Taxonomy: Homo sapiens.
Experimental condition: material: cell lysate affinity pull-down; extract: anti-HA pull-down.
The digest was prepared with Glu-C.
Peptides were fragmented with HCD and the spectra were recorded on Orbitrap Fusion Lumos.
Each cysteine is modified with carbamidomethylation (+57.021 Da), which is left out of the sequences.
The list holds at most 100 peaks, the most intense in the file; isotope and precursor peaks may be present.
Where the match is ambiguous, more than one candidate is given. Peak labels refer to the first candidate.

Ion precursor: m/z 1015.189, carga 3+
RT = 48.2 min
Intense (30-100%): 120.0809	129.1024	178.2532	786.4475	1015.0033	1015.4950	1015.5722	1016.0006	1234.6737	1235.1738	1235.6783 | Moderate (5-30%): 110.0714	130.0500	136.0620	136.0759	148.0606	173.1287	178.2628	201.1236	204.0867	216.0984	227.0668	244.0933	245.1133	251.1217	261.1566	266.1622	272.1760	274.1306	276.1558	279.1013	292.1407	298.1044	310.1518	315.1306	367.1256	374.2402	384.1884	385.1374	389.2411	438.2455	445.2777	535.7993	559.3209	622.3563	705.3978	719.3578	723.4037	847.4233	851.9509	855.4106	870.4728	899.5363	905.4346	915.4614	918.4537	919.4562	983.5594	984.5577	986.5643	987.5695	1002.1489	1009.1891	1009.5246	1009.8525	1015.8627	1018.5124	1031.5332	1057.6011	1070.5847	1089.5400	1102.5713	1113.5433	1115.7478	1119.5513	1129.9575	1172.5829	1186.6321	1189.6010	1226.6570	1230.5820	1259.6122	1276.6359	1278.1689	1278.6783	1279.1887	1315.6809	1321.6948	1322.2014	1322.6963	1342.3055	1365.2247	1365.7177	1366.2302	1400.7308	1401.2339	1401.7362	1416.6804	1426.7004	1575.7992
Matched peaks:
y1-H2O 130.0500
y1 148.0606
a2 216.0984
b2-NH3 227.0668
b2 244.0933
y2 276.1558
b3-NH3 298.1044
b3 315.1306
internal-PSAQ 384.1884
b4-NH3 385.1374
y3 389.2411
y6 719.3578
y7 847.4233
y16++ 851.9509
y8 918.4537
y8 isotope 919.4562
prec-H2O+++ 1009.1891
prec-NH3+++ 1009.5246
prec-NH3+++ isotope 1009.8525
y9 1031.5332
y10 1102.5713
y11-NH3 1172.5829
y11 1189.6010
y24++ 1234.6737
y24++ isotope 1235.1738
y24++ 2nd isotope 1235.6783
y12-NH3 1259.6122
y12 1276.6359
y25++ 1278.1689
y25++ isotope 1278.6783
y25++ 2nd isotope 1279.1887
y26++ 1321.6948
y26++ isotope 1322.2014
y26++ 2nd isotope 1322.6963
y27++ 1365.2247
y27++ isotope 1365.7177
y27++ 2nd isotope 1366.2302
y28++ 1400.7308
y28++ isotope 1401.2339
y28++ 2nd isotope 1401.7362
What it could be:
1. QDASSSPSAQVIGLKNALSSALAQNTDLKE - 99%
Mods: none; Bonds covered: 16 of 29; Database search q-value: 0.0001; Protein's organism: Homo sapiens; Measured neutral mass: 3042.545 Da; Residues the ladder does not order: Q1-D2, P7-L14, K15-L18, N25-D27